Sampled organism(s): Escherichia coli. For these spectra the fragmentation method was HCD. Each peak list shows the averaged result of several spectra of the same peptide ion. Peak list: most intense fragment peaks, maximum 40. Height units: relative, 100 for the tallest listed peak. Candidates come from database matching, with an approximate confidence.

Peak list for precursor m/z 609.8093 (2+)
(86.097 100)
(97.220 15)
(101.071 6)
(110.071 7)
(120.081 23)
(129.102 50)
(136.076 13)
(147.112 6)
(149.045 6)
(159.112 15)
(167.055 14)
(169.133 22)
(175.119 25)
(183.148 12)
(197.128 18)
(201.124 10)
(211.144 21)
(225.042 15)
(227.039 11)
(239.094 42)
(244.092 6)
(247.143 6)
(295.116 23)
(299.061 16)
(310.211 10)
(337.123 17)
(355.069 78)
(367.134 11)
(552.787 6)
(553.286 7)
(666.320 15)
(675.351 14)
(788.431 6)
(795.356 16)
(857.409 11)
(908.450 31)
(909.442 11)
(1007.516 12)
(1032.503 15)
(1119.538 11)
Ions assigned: 175.12 is y1 +R | 675.35 is y5 | 788.43 is y6 +L | 1032.50 is y8 +DE | 1119.54 is y9 +S | 159.11 is a2 | 86.10 is imm L/I
Potential peptides:
1) VSDELNTWVR - 0.99
Formula: C53H83N15O18; Theoretical neutral mass: 1217.6041 Da; Matched intensity: 25%; Source protein: Uncharacterized protein YgiM (ygiM, P0ADT8); Organism: Escherichia coli